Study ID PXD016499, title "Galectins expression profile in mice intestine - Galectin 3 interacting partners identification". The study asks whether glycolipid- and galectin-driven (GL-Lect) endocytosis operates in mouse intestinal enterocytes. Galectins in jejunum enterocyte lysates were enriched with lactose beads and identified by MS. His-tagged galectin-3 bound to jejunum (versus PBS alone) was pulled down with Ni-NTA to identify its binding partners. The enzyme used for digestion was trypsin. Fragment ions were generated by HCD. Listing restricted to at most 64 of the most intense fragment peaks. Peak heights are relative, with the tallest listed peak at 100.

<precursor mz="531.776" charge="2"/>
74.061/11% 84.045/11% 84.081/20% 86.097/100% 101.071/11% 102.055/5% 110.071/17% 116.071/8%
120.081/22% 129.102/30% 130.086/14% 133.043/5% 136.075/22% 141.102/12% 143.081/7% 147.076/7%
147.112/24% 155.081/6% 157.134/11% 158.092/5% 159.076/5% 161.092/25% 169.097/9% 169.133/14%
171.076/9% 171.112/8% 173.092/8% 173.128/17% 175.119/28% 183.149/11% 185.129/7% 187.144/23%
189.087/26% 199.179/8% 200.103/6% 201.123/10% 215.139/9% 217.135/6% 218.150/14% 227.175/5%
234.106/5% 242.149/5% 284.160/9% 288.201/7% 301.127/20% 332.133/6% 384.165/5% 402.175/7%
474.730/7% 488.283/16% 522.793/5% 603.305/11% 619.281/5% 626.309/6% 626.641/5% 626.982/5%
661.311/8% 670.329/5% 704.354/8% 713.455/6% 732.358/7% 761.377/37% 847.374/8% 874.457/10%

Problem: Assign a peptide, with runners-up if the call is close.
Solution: TSLGTDALER
Assignment confidence: 99%
Competing matches: -

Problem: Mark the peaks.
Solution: 74.061 = a1, 84.045 = immonium E-H2O, 86.097 = immonium L/I, 102.055 = immonium E, 158.092 = y1-NH3, 161.092 = a2, 171.076 = b2-H2O, 175.119 = y1, 189.087 = b2, 284.160 = b3-H2O, 488.283 = y4, 603.305 = y5, 704.354 = y6, 761.377 = y7, 874.457 = y8

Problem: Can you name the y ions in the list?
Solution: y1, y4, y5, y6, y7 and y8.